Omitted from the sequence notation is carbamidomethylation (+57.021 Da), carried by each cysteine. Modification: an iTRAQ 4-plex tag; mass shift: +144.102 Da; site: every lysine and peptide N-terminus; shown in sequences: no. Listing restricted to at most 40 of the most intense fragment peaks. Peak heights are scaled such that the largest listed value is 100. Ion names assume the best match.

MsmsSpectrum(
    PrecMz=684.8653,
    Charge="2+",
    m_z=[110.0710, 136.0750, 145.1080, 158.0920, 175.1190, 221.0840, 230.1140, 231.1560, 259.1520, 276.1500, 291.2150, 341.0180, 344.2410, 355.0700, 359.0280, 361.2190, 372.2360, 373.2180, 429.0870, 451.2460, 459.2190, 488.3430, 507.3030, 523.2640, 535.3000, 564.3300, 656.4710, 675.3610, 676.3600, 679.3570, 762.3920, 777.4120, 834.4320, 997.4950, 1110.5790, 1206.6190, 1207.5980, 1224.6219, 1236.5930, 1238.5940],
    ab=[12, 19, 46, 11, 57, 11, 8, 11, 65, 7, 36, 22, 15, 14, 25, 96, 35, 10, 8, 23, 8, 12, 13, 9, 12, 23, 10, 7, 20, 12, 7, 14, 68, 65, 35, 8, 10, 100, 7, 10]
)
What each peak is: 175.1190: y1, 361.2190: y3, 676.3600: y6, 777.4120: y7, 834.4320: y8, 997.4950: y9, 1110.5790: y10, 259.1520: b1, 372.2360: b2, 535.3000: b3, 158.0920: y1-NH3, 459.2190: y4-NH3, 675.3610: b5-H2O, 762.3920: b6-H2O, 231.1560: a1, 344.2410: a2, 507.3030: a3, 136.0750: imm. Y, 145.1080: cleaved tag
Peptide call: NLYGTSIDSVR, confident
Molecular formula: C56[13C]3H97N16[15N]O20; Share of listed intensity explained: 62%; Bonds covered: 7 of 10; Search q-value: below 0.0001; Source protein: Protein PALS1 (Pals1, Q9JLB2)

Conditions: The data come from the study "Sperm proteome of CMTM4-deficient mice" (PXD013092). The sample was prepared from Mus musculus. The sample: material: sperm; itraq mix: Cmtm4 knockout and wild type. Peptides were generated by digestion with trypsin. Instrument = Q Exactive.